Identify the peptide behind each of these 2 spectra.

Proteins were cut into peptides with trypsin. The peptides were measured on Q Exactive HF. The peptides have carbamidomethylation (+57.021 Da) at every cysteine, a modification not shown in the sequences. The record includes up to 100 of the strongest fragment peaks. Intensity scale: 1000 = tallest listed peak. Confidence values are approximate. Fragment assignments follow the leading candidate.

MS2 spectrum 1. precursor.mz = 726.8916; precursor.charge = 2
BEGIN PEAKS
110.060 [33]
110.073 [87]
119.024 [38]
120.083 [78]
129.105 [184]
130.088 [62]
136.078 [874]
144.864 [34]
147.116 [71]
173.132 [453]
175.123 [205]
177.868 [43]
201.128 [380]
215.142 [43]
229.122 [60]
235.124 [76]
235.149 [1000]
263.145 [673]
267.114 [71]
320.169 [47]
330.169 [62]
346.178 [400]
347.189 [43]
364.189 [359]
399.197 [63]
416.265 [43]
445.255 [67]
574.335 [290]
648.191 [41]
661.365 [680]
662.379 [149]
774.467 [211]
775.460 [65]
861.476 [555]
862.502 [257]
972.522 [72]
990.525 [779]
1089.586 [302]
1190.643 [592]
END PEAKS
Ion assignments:
Y immonium 136.078
int. TVQ(deam) 330.169
b3-H2O 346.178
b3 364.189
y4 416.265
y6 574.335
y7 661.365
y9 861.476
y10-H2O 972.522
y10 990.525
y11 1089.586
y12 1190.643
Best match: YVTVQ(deam)SISGTGALR - very high
PTMs: deamidation on Q5
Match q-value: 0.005
Measured neutral mass: 1451.769 Da
Order taken from the database: Y1-V2, S6-I7, G9-T10, G11-R14

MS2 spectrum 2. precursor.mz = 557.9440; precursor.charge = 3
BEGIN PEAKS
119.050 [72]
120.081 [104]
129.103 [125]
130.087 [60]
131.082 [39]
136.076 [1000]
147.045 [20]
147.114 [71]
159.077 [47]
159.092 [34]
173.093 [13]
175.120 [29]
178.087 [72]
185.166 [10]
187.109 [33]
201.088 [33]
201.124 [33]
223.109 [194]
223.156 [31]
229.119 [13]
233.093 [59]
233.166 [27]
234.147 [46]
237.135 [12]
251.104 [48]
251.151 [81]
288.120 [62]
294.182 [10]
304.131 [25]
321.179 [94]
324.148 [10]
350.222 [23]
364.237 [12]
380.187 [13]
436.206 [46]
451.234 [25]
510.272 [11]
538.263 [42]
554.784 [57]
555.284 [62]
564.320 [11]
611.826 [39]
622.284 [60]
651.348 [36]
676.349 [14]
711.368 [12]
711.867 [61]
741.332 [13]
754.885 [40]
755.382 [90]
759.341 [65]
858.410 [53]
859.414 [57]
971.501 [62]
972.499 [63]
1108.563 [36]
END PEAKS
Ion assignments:
y1-H2O 129.103
y1-NH3 130.087
int. SA-CO 131.082
Y immonium 136.076
y1 147.114
int. SA 159.077
W immonium 159.092
int. AE-CO 173.093
int. AE 201.088
a2 223.109
int. LH-CO 223.156
b2-H2O 233.093
y2 234.147
int. VH 237.135
b2 251.104
int. LH 251.151
int. SAE 288.120
b3-H2O 304.131
y3 321.179
int. HW 324.148
int. HLV 350.222
int. LHL 364.237
y4 436.206
int. AELH 451.234
y9++ 554.784
y9++ iso1 555.284
y5 622.284
y12++ 711.368
y6-H2O 741.332
y13++ 754.885
y6 759.341
y7 858.410
y7 iso1 859.414
y8 971.501
y8 iso1 972.499
y9 1108.563
Best match: YSAELHLVHWN(deam)SSK - very high
PTMs: deamidation on N11
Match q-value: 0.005
Measured neutral mass: 1670.810 Da
Order taken from the database: A3-L5